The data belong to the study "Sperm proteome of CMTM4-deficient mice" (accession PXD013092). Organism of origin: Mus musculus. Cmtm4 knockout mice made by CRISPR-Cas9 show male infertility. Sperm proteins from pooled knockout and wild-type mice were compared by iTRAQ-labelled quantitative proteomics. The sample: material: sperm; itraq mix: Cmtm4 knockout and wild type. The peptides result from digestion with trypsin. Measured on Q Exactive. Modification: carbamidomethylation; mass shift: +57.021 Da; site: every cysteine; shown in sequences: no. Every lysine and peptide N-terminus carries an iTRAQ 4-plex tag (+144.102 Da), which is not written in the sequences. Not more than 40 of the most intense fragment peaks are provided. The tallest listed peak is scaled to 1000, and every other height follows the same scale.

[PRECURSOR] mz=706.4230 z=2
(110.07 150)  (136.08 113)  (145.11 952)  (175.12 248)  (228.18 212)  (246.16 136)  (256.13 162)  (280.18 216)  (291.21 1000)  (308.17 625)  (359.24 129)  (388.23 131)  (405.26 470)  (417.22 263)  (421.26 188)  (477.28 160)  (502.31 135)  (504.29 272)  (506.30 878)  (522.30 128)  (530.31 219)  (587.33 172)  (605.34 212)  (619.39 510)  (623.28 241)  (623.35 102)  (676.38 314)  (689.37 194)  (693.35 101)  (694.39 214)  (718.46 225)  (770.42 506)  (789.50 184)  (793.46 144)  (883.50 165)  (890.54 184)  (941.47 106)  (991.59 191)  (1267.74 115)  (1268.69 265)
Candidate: YLTTAVITNK
Posterior probability: 99%
Elemental formula: C59[13C]6H110N14[15N]2O18 | Calculated monoisotopic mass: 1410.8326 Da | Precursor mass error: -0.8 ppm | Explained intensity: 66% | Bond coverage: 9 of 9 | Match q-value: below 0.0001 | Source protein: Eukaryotic translation initiation factor 3 subunit E (Eif3e, P60229) | Location: 256-265 | Species: Mus musculus | Precursor neutral mass: 1410.831 Da | Order not fixed by the main ion series: none
Assigned peaks:
136.08	immonium Y
145.11	intact tag
280.18	a1+
291.21	y1+
308.17	b1+
388.23	y2-NH3+
405.26	y2+
421.26	b2+
504.29	b3-H2O+
506.30	y3+
522.30	b3+
605.34	b4-H2O+
619.39	y4+
623.35	b4+
676.38	b5-H2O+
694.39	b5+
718.46	y5+
789.50	y6+
793.46	b6+
890.54	y7+
991.59	y8+